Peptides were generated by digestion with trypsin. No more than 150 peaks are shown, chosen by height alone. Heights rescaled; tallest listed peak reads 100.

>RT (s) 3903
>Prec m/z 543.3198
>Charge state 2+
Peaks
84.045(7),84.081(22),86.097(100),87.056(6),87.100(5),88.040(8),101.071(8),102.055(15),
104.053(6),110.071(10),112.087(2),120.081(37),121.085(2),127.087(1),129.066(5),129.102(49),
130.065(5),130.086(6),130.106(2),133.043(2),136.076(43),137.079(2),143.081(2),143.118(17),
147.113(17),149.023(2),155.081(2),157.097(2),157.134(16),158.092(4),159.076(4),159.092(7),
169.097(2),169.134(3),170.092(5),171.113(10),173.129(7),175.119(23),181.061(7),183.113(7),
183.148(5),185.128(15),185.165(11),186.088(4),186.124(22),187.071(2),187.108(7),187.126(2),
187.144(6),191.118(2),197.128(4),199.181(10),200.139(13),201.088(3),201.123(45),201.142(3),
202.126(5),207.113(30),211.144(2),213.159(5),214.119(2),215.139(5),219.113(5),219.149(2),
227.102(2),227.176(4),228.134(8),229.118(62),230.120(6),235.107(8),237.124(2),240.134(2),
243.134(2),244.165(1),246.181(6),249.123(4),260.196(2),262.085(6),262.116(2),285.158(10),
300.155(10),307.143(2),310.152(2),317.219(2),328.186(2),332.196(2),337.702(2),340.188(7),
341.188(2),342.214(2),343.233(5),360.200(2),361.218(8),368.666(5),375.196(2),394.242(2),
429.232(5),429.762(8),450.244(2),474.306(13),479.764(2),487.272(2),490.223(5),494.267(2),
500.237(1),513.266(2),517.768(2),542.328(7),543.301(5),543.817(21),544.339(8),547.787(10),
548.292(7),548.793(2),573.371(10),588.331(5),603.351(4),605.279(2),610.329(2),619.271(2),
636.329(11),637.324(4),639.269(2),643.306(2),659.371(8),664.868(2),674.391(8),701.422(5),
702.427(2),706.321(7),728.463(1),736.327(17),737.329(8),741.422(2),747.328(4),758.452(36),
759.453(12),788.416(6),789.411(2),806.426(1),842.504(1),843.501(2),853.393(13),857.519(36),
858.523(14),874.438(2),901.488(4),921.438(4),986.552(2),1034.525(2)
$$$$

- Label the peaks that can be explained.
  175.119 → y1
361.218 → y3
474.306 → y4
573.371 → y5
701.422 → y6
758.452 → y7
857.519 → y8
986.552 → y9
229.118 → b2
328.186 → b3
513.266 → b5
158.092 → y1-NH3
342.214 → y6-H2O++
741.422 → y7-NH3
201.123 → a2
285.158 → int(VGQ)
84.045 → Imm-E-H2O
86.097 → Imm-L/I
101.071 → Imm-Q
102.055 → Imm-E
112.087 → Imm-R-NH3
87.100 → Imm-L/I isotope
202.126 → a2 isotope
230.120 → b2 isotope
702.427 → y6 isotope
759.453 → y7 isotope
858.523 → y8 isotope

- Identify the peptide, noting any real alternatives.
  VEVGQVISVR
ID confidence: 0.99
Close rivals: none found
Another precursor seems to contribute: ALIEAGVDAVK/2 at m/z 543.31, with y1 147.113, b2 185.128, y2 246.181, y3 317.219, y6 588.331, y7 659.371, y8 788.416